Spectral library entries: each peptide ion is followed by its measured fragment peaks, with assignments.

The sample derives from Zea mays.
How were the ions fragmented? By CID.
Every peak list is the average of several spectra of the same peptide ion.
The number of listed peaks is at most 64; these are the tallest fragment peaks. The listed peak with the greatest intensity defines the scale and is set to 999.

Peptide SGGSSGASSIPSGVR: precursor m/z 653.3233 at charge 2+
271.100 51 = b4-H2O, 328.115 64, 358.126 106 = b5-H2O
360.139 58, 376.130 157, 397.139 100
418.237 84 = y4, 419.214 58, 433.163 73 = b6
486.187 147 = b7-H2O, 515.286 999 = y5, 530.700 117
591.229 70 = b8, 596.272 65, 628.361 246 = y6
676.382 129, 678.253 52 = b9, 715.398 337 = y7
736.327 79, 755.332 91, 773.321 128
774.334 186, 791.344 209 = b10, 802.431 672 = y8
804.427 71, 845.415 41, 848.370 93
873.462 188 = y9, 930.488 459 = y10, 963.352 91
1017.518 274 = y11, 1019.514 75, 1060.407 84
1105.549 79
P(correct): 99%

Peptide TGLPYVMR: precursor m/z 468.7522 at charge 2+
261.117 20 = int(PY), 272.158 12 = b3, 289.127 12 = y2-NH3
306.154 18 = y2, 333.171 107 = y5(2+), 360.184 21 = int(PYV)
388.194 24 = y3-NH3, 405.222 77 = y3, 551.256 15 = y4-NH3
568.283 223 = y4, 647.324 15, 648.309 73 = y5-NH3
665.333 999 = y5, 778.415 39 = y6, 835.393 39
835.439 64 = y7
P(correct): 99%

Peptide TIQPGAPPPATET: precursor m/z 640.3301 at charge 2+
215.133 77 = b2, 231.093 94 = y2-H2O, 309.150 50
336.161 33, 343.192 221 = b3, 350.149 67 = y3
354.167 36 = int(QPGA), 381.703 44, 420.177 34
440.242 63 = b4, 446.233 102, 464.242 101 = int(PPPAT)
497.266 26 = b5, 518.235 92 = y5, 524.252 55
533.264 35, 540.308 43 = a6, 550.291 80 = b6-H2O
551.284 56, 568.300 524 = b6, 575.273 72
588.307 81, 593.282 126 = int(PPPATE), 597.278 38 = y6-H2O
615.288 208 = y6, 647.341 28 = b7-H2O, 650.339 65
665.351 97 = b7, 671.339 75, 689.349 85
694.331 257 = y7-H2O, 712.341 999 = y7, 716.367 55
762.404 109 = b8, 800.384 103, 817.396 64
818.396 89, 875.451 42, 919.440 187 = y10-H2O
930.493 106 = b10, 937.449 298 = y10, 1013.531 48 = b11-H2O
1031.540 67 = b11
P(correct): 99%

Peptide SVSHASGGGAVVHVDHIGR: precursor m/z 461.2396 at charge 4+
345.218 255 = y3, 411.190 128 = b4, 417.214 462 = y7(2+)
429.197 53, 466.750 352 = y8(2+), 482.274 430 = y4
516.784 142, 523.597 134 = y16(3+), 523.933 158 = y16(3+) M+1
551.800 116 = y10(2+), 552.941 178, 554.222 186
580.276 97 = y5-NH3, 580.307 92 = y11(2+), 597.302 768 = y5
608.276 59 = b7-H2O, 608.824 165 = y12(2+), 625.256 189
626.272 142 = b7, 637.331 304 = y13(2+), 639.301 147
680.846 327, 696.369 999 = y6, 706.352 105
712.323 101 = a9, 716.360 355 = y15(2+), 720.365 123
738.367 161, 740.316 473 = b9, 783.363 126 = a10
811.360 257 = b10, 816.406 101 = y7-NH3, 833.427 716 = y7
910.424 63 = b11, 932.491 331 = y8
P(correct): 99%